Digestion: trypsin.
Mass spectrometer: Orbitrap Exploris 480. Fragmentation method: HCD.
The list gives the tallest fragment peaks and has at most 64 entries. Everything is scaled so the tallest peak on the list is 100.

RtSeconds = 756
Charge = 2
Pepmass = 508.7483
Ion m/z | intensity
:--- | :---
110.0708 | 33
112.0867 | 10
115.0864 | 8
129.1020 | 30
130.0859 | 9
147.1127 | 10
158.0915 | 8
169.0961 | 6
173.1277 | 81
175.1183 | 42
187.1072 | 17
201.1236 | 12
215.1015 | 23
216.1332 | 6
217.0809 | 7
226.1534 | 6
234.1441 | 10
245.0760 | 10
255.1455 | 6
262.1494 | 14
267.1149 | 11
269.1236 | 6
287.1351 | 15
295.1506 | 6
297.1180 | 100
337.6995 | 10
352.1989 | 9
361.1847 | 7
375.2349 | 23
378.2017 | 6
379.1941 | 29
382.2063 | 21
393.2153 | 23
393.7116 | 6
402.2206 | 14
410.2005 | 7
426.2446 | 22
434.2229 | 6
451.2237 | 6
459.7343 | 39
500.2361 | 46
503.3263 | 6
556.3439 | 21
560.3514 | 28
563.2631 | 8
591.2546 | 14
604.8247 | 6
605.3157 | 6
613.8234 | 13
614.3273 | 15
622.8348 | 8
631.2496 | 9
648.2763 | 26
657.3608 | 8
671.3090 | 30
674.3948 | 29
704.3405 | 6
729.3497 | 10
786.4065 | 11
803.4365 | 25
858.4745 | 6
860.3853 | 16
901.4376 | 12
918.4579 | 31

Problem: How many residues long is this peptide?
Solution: Residues: 9.

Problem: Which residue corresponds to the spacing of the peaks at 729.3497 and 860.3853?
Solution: A residue mass of 131.0405, that of methionine (M), matches the observed gap of 131.0356.

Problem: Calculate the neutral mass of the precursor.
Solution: That works out to 1015.482 Da: (m/z − 1.00728) × 2.

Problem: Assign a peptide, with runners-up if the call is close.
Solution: RMSSEGPPR
Certainty: confident, 99%

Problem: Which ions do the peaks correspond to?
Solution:
112.0867 → imm(R-NH3)
158.0915 → y1-NH3
175.1183 → y1
255.1455 → y2-NH3
352.1989 → y3-NH3
426.2446 → y4
500.2361 → precursor-NH3(2+)
591.2546 → b5
631.2496 → b6-NH3
648.2763 → b6
729.3497 → y7
860.3853 → y8
Probably co-isolated: VDENGKISR (2+, m/z 509.27): b2 215.1015, y2 262.1494, y3 375.2349, y4 503.3263, y5 560.3514, y6 674.3948, y7 803.4365, y8 918.4579